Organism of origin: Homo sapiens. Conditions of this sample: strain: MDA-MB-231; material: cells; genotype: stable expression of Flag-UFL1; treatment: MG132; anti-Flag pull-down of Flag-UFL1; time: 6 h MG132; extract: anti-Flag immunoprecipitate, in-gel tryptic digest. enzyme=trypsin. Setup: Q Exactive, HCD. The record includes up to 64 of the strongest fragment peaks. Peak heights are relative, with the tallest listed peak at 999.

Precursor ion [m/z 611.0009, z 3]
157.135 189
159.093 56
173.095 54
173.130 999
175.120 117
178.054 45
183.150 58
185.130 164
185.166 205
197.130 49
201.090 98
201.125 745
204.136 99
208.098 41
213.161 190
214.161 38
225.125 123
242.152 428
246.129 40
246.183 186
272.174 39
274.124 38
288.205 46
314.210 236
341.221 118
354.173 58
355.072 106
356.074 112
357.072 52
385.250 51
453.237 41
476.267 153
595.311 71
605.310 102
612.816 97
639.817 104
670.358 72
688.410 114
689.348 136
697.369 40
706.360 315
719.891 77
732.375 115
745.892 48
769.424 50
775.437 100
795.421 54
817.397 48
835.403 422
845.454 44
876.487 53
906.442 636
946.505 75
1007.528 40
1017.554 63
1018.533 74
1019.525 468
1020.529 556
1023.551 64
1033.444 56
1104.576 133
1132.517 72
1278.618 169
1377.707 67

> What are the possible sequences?
LQVIVC[Propionamide]SATLHSFDVK, probability 90%

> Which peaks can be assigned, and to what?
y2 = 246.183, y5 = 595.311, y6 = 732.375, y7 = 845.454, y8 = 946.505, y9 = 1017.554, y10 = 1104.576, y11 = 1278.618, y11++ = 639.817, y12 = 1377.707, y12++ = 689.348, y13++ = 745.892, y14++ = 795.421, b2 = 242.152, b3 = 341.221, y4-NH3++ = 246.129, b2-NH3 = 225.125, a2 = 214.161

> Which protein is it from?
ATP-dependent RNA helicase DDX1 (DDX1, Q92499), residues 401 to 416.

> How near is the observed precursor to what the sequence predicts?
By calculation the m/z is 610.9976, which means an error of +5.4 ppm.